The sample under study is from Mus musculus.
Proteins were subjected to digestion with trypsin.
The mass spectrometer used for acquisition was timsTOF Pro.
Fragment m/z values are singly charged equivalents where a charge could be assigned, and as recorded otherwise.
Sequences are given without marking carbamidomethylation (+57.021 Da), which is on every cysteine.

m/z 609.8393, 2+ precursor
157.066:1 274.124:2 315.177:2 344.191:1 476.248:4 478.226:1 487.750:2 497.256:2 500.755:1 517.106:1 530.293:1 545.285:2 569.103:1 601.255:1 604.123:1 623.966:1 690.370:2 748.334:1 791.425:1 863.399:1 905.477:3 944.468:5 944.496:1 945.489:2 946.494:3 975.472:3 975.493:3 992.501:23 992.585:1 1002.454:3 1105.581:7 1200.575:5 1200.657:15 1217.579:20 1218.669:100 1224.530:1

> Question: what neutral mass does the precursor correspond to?
M = (m/z − 1.00728) × 2 = 1217.664 Da.

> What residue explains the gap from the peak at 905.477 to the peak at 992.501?
The match is serine (S): gap 87.024, residue mass 87.032.

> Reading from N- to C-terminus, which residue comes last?
The residue is arginine (R).

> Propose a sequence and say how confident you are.
ILSNTK[+86.0368]EATR
P(correct): 0.90

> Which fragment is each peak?
476.248: y4
690.370: y5
791.425: y6
905.477: y7
992.501: y8
1105.581: y9
975.472: y8-NH3
487.750: y8-H2O^2
1218.669: prec

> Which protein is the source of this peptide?
Inter-alpha-trypsin inhibitor heavy chain H5 (Itih5, Q8BJD1), residues 419 to 428.

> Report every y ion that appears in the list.
y4, y5, y6, y7, y8 and y9.

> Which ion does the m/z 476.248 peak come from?
m/z 476.248 is y4: the last 4 residues (EATR), charge 1+.

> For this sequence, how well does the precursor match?
The m/z calculates to 609.8381, so the error is +2.0 ppm.